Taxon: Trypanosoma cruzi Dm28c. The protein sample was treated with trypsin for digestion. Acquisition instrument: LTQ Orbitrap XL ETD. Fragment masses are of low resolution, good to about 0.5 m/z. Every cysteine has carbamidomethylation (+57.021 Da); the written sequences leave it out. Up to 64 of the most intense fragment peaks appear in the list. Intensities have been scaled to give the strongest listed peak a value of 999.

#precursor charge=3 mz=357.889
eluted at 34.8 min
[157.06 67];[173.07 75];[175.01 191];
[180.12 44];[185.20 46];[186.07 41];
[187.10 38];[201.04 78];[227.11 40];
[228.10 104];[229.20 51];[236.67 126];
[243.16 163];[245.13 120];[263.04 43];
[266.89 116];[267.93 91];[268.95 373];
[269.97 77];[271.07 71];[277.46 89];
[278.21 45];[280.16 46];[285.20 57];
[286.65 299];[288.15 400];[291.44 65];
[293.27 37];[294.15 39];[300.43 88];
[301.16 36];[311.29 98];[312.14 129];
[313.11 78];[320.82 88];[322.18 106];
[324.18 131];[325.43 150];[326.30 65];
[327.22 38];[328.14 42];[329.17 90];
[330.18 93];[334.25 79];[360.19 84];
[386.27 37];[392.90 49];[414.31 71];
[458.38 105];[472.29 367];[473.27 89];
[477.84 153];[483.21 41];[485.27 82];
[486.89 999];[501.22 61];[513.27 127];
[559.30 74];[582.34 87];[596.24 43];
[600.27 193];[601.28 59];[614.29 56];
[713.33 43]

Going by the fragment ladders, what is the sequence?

The neutral mass calculated from the precursor m/z 357.889 and charge 3+ is 1070.645 Da.

Beginning at water plus a proton (19.018), read the y ions from the C-terminus:
y1 175.01: +155.99 = R
y2 288.15: +113.14 = L/I
y4 472.29: +184.14 = a gap, perhaps A + L/I, or P + S
y5 559.30: +87.01 = S
Between the last y ion and the whole peptide (MH+): 512.35 = unidentified residues

We read the b series from the N-terminus, starting from a proton (1.007):
b 285.20: +284.19 = a gap, perhaps F + H, or H + M(+15.99), or K/Q + R
b 414.31: +129.11 = E
b 513.27: +98.96 = V
b 600.27: +87.00 = S
b 713.33: +113.06 = L/I
MH+ - H2O - last b ion: 340.31 = unidentified residues

b 713.33 plus y 288.15 differs from the neutral mass plus two protons by 71.18 = A

The steps fix [284.19 Da]EVSLALR, where a mass stands for residues that they leave open. Mass does not tell L from I, so L stands for either.

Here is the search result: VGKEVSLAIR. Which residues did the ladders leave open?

The gap of 284.19 is VGK, calculated 284.185.
The peptide's calculated mass is 1070.645 Da.

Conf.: firm, 99%
Assignments: 175.01 = y1, 288.15 = y2, 472.29 = y4, 236.67 = y4^2, 559.30 = y5, 280.16 = y5^2, 330.18 = y6^2, 458.38 = y8^2, 486.89 = y9^2, 285.20 = b3, 414.31 = b4, 513.27 = b5, 600.27 = b6, 713.33 = b7, 320.82 = y6-18^2, 473.27 = y4 13C, 601.28 = b6 13C